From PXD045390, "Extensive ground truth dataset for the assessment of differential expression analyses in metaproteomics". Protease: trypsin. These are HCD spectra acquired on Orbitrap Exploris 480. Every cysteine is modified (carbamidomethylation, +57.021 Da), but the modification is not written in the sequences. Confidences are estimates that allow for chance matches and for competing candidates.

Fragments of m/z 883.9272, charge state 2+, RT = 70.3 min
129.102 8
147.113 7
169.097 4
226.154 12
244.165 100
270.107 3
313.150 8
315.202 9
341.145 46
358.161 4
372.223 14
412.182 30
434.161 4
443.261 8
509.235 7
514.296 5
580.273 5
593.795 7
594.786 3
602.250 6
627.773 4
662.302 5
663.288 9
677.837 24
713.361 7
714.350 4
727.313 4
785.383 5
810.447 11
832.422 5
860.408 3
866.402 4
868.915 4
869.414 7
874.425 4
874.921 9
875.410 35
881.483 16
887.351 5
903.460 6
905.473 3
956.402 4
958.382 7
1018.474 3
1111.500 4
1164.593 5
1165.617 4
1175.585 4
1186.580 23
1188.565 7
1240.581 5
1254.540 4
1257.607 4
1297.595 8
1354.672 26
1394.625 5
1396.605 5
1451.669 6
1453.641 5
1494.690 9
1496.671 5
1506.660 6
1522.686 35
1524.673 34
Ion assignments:
m/z 869.414: b8
m/z 874.921: prec-H2O²⁺
m/z 875.410: prec-NH3²⁺
m/z 1240.581: y11
m/z 1297.595: y12
m/z 1522.686: y14-NH3
Potential peptides:
* QVEIGPNMTAGELHDR 60%
* LREQWGDKPCDHPK selected as M+1 10%
Observed mass: 1765.840 Da